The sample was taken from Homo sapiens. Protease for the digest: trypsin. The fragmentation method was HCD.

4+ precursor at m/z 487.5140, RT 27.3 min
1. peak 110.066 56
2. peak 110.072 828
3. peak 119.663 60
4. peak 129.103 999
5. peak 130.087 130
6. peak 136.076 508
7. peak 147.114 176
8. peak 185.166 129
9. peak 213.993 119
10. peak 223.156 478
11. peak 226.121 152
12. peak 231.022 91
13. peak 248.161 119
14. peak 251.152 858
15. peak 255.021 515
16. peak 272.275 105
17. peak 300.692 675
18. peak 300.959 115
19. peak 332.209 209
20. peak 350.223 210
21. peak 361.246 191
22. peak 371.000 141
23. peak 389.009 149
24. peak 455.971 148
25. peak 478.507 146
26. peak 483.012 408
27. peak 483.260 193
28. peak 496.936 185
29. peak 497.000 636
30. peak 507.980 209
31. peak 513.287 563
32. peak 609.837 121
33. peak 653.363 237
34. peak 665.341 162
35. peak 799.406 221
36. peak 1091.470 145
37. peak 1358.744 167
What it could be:
* HLVYESDKNKDEKLTK, 99%
Elemental formula: C85H139N23O29 | Monoisotopic mass: 1946.0109 Da | Precursor mass error: +8.2 ppm | Backbone bonds with an ion: 9 of 15 | Source protein: Reticulocalbin-1 (RCN1, Q15293) | Residues: 287-302 | Measured neutral mass: 1946.027 Da | Order taken from the database: H1-L2, D7-D11, E12-K13
Peak labels: 110.072 immonium H | 129.103 y1-H2O | 130.087 y1-NH3 | 136.076 immonium Y | 147.114 y1 | 223.156 a2 | 248.161 y2 | 251.152 b2 | 300.692 y5-H2O^2 | 332.209 b3-H2O | 350.223 b3 | 361.246 y3 | 483.012 prec-H2O^4 | 483.260 prec-NH3^4 | 513.287 b4 | 609.837 y10^2 | 653.363 y11^2 | 665.341 b11^2 | 799.406 y13^2